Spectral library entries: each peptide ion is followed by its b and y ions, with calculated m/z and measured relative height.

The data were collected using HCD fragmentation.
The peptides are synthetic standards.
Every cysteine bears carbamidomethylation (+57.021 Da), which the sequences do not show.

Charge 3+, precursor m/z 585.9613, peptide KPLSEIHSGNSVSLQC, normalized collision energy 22
179.048:65.8 [y1] 307.107:13.8 [y2]
420.191:2.4 [y3] 507.223:2.5 [y4]
575.796:3.0 [b11 2+] 625.330:13.6 [b12 2+]
668.846:29.9 [b13 2+] 725.388:33.9 [b14 2+]
789.418:100.0 [b15 2+]

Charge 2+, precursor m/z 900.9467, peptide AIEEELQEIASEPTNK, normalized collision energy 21
147.113:7.4 [y1] 185.128:8.5 [b2]
314.171:8.3 [b3] 443.214:11.5 [b4]
459.256:100.0 [y4] 572.256:15.9 [b5]
588.299:23.2 [y5] 675.331:45.5 [y6]
685.340:23.1 [b6] 746.368:63.1 [y7]
808.886:14.1 [y14 2+] 813.399:13.7 [b7]
859.452:25.7 [y8] 942.441:37.7 [b8]
988.495:40.9 [y9] 1055.526:43.1 [b9]
1116.553:37.7 [y10] 1126.563:32.9 [b10]
1213.595:10.6 [b11] 1229.637:18.7 [y11]
1342.637:13.9 [b12] 1358.680:9.1 [y12]
1616.765:7.7 [y14]

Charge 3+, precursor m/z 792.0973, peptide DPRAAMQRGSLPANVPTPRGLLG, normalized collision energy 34
189.123:7.9 [y2] 213.087:16.3 [b2]
405.745:6.9 [y8 2+] 596.346:6.0 [y12 2+]
612.383:17.5 [y6] 676.349:19.5 [b13 2+]
696.404:3.4 [y14 2+] 713.430:4.8 [y7]
810.483:100.0 [y8] 909.552:10.1 [y9]
932.515:4.1 [y18 2+] 968.033:9.2 [y19 2+]
1003.552:37.5 [y20 2+] 1023.595:15.2 [y10]
1094.632:4.7 [y11] 1191.684:20.7 [y12]

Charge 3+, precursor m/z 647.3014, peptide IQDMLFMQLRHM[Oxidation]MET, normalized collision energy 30
120.066:27.5 [y1] 242.150:50.1 [b2]
357.177:22.0 [b3] 596.767:15.7 [y9 2+]
664.243:5.3 [y5] 670.301:31.8 [y10 2+]
726.843:26.6 [y11 2+] 792.364:21.5 [y12 2+]
820.344:11.7 [y6] 849.877:100.0 [y13 2+]
913.906:32.9 [y14 2+] 933.428:11.0 [y7]
1061.487:11.5 [y8] 1192.527:14.5 [y9]
1339.596:12.4 [y10]

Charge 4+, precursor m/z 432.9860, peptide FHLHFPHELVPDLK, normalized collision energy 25
147.113:8.1 [y1] 236.642:23.2 [y4 2+]
260.197:42.7 [y2] 268.142:3.0 [b4 2+]
285.135:9.6 [b2] 286.176:0.4 [y5 2+]
306.157:0.5 [b7 3+] 341.677:0.6 [b5 2+]
349.172:7.9 [b8 3+] 375.224:7.5 [y3]
386.866:11.2 [b9 3+] 398.219:5.6 [b3]
419.889:1.1 [b10 3+] 458.732:16.4 [b7 2+]
472.277:67.6 [y4] 475.769:2.4 [y8 2+]
482.270:1.3 [y12 3+] 490.582:1.2 [b12 3+]
523.254:100.0 [b8 2+] 527.956:4.0 [y13 3+]
535.278:6.9 [b4] 571.345:4.6 [y5]
579.796:91.1 [b9 2+] 597.830:0.7 [y10 2+]
629.330:19.1 [b10 2+] 682.346:3.8 [b5]
684.429:2.2 [y6] 735.370:0.4 [b12 2+]
813.472:1.5 [y7] 1045.500:0.7 [b8]

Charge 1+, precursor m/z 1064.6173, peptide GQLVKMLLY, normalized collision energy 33
186.087:43.5 [b2] 295.165:3.4 [y2]
299.171:100.0 [b3] 398.240:31.9 [b4]
526.335:6.4 [b5] 657.375:53.6 [b6]
667.385:22.3 [y5] 766.453:2.9 [y6]
770.459:43.1 [b7] 883.543:21.7 [b8]

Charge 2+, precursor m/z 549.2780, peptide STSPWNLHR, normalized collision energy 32
175.119:18.5 [y1] 189.087:14.4 [b2]
276.119:0.7 [b3] 312.178:14.1 [y2]
363.196:7.3 [y5 2+] 411.722:100.0 [y6 2+]
425.262:13.0 [y3] 455.238:40.6 [y7 2+]
505.762:1.3 [y8 2+] 539.305:38.9 [y4]
725.384:34.7 [y5] 786.378:0.7 [b7]
822.437:74.7 [y6] 909.469:34.1 [y7]
1010.517:0.7 [y8]

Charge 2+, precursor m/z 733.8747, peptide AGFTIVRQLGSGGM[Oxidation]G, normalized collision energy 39
129.066:13.5 [b2] 223.075:100.0 [y2]
276.134:40.6 [b3] 280.096:32.2 [y3]
337.118:23.0 [y4] 373.221:6.1 [b7 2+]
377.182:56.6 [b4] 424.150:13.7 [y5]
481.171:12.8 [y6] 490.266:16.4 [b5]
589.334:5.5 [b6] 594.255:4.3 [y7]
745.436:54.9 [b7] 873.494:42.4 [b8]
878.415:16.5 [y9] 977.483:22.8 [y10]
986.578:20.0 [b9] 1043.600:18.6 [b10]
1090.567:10.6 [y11] 1130.632:11.0 [b11]
1187.653:12.1 [b12] 1191.615:5.6 [y12]
1244.675:26.6 [b13]

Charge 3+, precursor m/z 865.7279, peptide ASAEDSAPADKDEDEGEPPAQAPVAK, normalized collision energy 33
147.113:6.7 [y1] 159.076:7.6 [b2]
218.150:12.1 [y2] 230.114:3.3 [b3]
317.218:1.3 [y3] 359.156:4.9 [b4]
391.232:21.8 [y8 2+] 414.271:34.2 [y4]
439.758:100.0 [y9 2+] 474.183:5.7 [b5]
485.308:13.9 [y5] 561.215:3.6 [b6]
613.367:5.4 [y6] 632.252:4.5 [b7]
684.404:7.9 [y7] 781.457:27.2 [y8]
800.342:0.8 [b9] 840.907:1.3 [y16 2+]
878.509:73.8 [y9] 915.369:0.7 [b10]
982.466:8.0 [y19 2+] 1007.552:1.6 [y10]
1017.984:1.7 [y20 2+] 1064.573:4.8 [y11]
1119.014:1.6 [y22 2+] 1158.491:2.6 [b12]
1193.616:2.1 [y12] 1287.534:1.0 [b13]
1308.643:0.9 [y13] 1402.560:1.7 [b14]
1437.686:0.7 [y14] 1552.713:1.2 [y15]
1717.667:3.2 [b17]

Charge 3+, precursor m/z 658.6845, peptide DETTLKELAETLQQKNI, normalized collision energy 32
132.102:77.3 [y1] 245.077:100.0 [b2]
246.145:27.4 [y2] 315.682:5.5 [y5 2+]
346.124:20.5 [b3] 374.240:43.8 [y3]
409.201:4.5 [b7 2+] 422.748:2.4 [y7 2+]
447.172:10.9 [b4] 487.269:4.1 [y8 2+]
501.261:9.2 [b9 2+] 502.298:25.4 [y4]
560.256:17.1 [b5] 565.782:6.2 [b10 2+]
616.306:13.5 [b11 2+] 630.357:37.5 [y5]
688.351:6.8 [b6] 743.441:17.4 [y6]
817.394:40.1 [b7] 844.489:14.0 [y7]
865.488:14.4 [y15 2+] 921.976:20.3 [b16 2+]
930.478:29.0 [b8] 973.531:5.1 [y8]
1001.515:23.3 [b9] 1044.568:4.2 [y9]
1130.558:12.4 [b10] 1231.605:7.9 [b11]

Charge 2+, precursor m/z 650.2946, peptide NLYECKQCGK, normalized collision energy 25
147.113:5.2 [y1] 204.134:11.0 [y2]
228.134:45.5 [b2] 364.165:13.3 [y3]
390.678:1.9 [y6 2+] 391.198:23.0 [b3]
455.199:4.1 [y7 2+] 492.223:12.9 [y4]
520.240:7.7 [b4] 536.731:100.0 [y8 2+]
548.731:2.0 [b8 2+] 593.273:28.8 [y9 2+]
620.318:8.9 [y5] 680.271:2.5 [b5]
780.349:28.9 [y6] 808.366:2.4 [b6]
909.392:54.1 [y7] 936.424:6.4 [b7]
1072.455:76.9 [y8] 1096.455:5.0 [b8]
1153.476:3.6 [b9]

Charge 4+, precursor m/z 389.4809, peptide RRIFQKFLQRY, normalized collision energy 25
157.108:3.5 [b2 2+] 182.081:11.6 [y1]
287.185:4.9 [b4 2+] 290.166:7.9 [y4 2+]
326.199:36.6 [b7 3+] 338.182:11.5 [y2]
351.214:12.3 [b5 2+] 363.700:6.9 [y5 2+]
363.894:16.7 [b8 3+] 415.261:100.0 [b6 2+]
466.241:94.0 [y3] 488.796:15.6 [b7 2+]
491.777:3.6 [y7 2+] 545.338:5.5 [b8 2+]
565.311:3.5 [y8 2+] 579.325:88.7 [y4]
609.367:3.2 [b9 2+] 726.393:25.0 [y5]